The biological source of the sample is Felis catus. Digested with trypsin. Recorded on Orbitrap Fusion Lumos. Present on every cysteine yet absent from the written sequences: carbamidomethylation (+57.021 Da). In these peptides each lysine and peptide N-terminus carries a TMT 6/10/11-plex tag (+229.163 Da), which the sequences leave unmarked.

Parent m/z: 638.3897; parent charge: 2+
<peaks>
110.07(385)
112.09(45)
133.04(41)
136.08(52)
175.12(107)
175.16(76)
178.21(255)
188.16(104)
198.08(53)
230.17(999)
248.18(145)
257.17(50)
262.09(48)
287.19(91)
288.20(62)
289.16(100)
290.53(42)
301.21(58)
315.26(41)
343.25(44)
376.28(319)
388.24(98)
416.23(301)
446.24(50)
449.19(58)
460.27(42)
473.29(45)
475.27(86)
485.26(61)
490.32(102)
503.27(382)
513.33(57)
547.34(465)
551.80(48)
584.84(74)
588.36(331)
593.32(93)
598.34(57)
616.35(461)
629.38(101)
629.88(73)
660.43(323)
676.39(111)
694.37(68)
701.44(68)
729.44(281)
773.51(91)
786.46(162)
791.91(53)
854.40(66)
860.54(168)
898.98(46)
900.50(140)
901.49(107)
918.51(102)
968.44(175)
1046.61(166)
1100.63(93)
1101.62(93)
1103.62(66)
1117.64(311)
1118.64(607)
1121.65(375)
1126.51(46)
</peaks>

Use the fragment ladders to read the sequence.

The 2+ precursor ion, m/z 638.3897, has neutral mass 1274.765 Da.

Beginning at water plus a proton (19.018), read the y ions from the C-terminus:
y1 376.28: +357.26 = K(+229.16)
y2 490.32: +114.04 = N
y3 547.34: +57.02 = G
y4 660.43: +113.09 = L/I
y5 773.51: +113.08 = L/I
y6 860.54: +87.03 = S
What remains between the final y ion and the whole peptide (MH+)? 415.23 = maybe W, or A + D, or E + G, after taking off the terminal +229.16; order not shown

b series, read from the N-terminus, starting from a proton (1.007):
b1 287.19: +286.18 = G with the terminal +229.16
b2 416.23: +129.04 = E
b3 503.27: +87.04 = S
b4 616.35: +113.08 = L/I
b5 729.44: +113.09 = L/I
b6 786.46: +57.02 = G
b7 900.50: +114.04 = N
Remainder from the last b ion to MH+ minus water: 357.26 = K(+229.16)

Match: GESIIGNK, calculated mass 1274.760 Da. Telling L from I takes more than these masses.

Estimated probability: 0.99
Identified fragments: 230.17 = intact tag | 287.19 = b1 | 376.28 = y1 | 388.24 = a2 | 416.23 = b2 | 473.29 = y2-17 | 475.27 = a3 | 485.26 = b3-18 | 490.32 = y2 | 503.27 = b3 | 547.34 = y3 | 588.36 = a4 | 598.34 = b4-18 | 616.35 = b4 | 629.38 = p-18(2+) | 629.88 = p-17(2+) | 660.43 = y4 | 701.44 = a5 | 729.44 = b5 | 773.51 = y5 | 786.46 = b6 | 860.54 = y6 | 900.50 = b7